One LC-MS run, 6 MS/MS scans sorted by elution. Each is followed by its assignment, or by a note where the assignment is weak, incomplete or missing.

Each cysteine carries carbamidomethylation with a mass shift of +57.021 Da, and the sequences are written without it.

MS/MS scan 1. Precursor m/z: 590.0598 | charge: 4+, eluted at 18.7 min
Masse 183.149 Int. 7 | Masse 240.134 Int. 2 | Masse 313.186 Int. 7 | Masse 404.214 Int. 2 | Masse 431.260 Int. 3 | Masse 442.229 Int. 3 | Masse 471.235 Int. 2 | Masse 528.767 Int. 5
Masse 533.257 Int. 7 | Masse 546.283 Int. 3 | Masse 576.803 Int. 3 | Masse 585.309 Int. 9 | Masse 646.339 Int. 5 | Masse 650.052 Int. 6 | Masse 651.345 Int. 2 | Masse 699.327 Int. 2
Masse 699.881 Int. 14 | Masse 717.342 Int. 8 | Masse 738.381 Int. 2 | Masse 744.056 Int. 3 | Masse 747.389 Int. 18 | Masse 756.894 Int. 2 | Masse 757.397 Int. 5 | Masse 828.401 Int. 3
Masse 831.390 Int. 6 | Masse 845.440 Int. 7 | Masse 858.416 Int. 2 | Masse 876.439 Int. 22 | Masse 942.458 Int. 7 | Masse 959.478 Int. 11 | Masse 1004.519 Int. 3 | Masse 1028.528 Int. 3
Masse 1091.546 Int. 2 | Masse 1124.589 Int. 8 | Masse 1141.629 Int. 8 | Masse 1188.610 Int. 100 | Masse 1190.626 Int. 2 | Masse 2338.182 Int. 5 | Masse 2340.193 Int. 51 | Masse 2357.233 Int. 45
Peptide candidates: no confident match

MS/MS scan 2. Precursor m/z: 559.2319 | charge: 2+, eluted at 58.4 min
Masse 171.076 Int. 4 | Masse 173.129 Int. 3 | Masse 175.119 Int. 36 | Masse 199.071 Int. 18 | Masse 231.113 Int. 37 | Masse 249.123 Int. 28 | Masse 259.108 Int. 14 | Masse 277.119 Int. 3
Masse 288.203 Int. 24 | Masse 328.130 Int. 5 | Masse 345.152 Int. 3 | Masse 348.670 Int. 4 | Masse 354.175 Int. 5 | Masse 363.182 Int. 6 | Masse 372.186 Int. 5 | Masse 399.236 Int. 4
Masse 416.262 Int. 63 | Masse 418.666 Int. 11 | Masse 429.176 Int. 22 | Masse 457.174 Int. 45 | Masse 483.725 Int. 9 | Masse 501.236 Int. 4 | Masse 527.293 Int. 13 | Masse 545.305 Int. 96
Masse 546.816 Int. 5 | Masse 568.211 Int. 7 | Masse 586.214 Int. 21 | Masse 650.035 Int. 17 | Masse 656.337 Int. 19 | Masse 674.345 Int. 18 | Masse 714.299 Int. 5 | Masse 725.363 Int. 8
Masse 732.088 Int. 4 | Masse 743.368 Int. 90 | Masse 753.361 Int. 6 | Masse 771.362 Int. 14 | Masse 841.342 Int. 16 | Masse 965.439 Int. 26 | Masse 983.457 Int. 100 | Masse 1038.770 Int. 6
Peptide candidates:
- EFS[Phospho]EEQLR: near certain
Molecular formula: C44H69N12O20P | Backbone bonds with an ion: 6 of 7 | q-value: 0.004 | Order not fixed by the main ion series: E1-F2
Assignments: 175.119 (y1), 249.123 (a2), 259.108 (b2-18), 277.119 (b2), 288.203 (y2), 372.186 (y6-98^2+), 399.236 (y3-17), 416.262 (y3), 527.293 (y4-18), 545.305 (y4), 656.337 (y5-18), 674.345 (y5), 743.368 (y6-98), 841.342 (y6)

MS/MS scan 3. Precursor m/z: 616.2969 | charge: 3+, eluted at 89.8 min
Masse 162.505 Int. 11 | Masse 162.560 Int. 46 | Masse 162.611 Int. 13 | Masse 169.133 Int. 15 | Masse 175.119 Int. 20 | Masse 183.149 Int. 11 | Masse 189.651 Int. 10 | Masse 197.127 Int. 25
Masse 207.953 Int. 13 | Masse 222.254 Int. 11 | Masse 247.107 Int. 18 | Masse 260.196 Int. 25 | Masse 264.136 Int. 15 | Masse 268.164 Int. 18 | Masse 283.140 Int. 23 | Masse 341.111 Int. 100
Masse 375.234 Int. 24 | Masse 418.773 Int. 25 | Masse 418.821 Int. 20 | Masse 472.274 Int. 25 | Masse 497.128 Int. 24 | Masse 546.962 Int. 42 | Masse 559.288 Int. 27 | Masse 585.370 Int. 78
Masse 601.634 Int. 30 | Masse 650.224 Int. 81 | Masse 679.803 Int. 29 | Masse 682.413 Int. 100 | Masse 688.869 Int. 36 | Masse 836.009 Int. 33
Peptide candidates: no confident match

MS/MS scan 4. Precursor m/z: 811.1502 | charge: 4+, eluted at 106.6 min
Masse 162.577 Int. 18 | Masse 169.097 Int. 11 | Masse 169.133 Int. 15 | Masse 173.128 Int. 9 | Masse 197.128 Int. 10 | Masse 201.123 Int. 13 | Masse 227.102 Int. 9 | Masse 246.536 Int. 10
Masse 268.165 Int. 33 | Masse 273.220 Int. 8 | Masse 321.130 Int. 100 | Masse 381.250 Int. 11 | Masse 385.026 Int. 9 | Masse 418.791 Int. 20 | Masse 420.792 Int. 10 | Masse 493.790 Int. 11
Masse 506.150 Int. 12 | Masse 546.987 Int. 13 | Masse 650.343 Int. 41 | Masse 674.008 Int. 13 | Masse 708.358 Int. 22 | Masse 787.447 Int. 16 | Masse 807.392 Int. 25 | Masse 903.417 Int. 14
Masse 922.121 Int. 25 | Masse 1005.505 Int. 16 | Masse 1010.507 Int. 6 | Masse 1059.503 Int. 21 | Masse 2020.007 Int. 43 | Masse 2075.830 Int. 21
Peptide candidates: unassigned

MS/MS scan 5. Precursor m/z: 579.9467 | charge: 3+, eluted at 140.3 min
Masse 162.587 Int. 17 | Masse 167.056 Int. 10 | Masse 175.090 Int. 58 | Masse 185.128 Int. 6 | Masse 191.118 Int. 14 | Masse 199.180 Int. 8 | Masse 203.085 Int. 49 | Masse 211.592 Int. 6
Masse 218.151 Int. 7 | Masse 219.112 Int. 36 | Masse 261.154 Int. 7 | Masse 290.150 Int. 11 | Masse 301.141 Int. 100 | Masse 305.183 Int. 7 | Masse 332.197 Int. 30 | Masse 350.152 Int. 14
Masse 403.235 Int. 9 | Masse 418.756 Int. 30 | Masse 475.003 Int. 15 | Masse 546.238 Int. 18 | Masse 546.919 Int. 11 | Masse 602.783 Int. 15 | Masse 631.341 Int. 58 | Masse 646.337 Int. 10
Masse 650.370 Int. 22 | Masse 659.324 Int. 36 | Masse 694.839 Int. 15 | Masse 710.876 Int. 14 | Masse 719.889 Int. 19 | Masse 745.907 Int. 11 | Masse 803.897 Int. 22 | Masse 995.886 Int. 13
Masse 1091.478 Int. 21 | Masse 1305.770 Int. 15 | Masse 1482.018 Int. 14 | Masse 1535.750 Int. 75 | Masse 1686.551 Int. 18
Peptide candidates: not identified

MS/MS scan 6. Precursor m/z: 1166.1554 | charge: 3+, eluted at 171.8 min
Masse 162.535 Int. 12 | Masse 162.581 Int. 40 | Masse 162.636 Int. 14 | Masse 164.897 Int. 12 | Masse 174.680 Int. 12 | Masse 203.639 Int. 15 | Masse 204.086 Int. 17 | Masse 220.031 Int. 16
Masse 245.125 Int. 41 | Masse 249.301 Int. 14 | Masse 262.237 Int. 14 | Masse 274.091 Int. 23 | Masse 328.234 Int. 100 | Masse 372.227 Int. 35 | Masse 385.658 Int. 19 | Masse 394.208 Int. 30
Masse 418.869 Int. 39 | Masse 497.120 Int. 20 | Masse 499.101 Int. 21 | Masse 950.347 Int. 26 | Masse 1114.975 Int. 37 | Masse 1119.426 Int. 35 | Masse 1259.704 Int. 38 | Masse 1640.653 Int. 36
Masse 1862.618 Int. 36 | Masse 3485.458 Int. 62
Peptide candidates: unknown

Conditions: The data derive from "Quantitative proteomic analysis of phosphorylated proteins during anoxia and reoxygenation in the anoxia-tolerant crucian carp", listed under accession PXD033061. The sample was taken from Carassius carassius. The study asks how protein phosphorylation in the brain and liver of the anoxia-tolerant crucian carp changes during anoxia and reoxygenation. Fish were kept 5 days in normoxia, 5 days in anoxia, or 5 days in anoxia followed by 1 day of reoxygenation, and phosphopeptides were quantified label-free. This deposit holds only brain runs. Brain tissue lysed, acetone-precipitated, reduced, alkylated and trypsin-digested; phosphopeptides enriched on TiO2; nano-LC C18 50 cm, 180 min gradient; Q Exactive data-dependent top-10 HCD, label-free quantitation. Peptides were generated by digestion with trypsin. Data acquired on Q Exactive.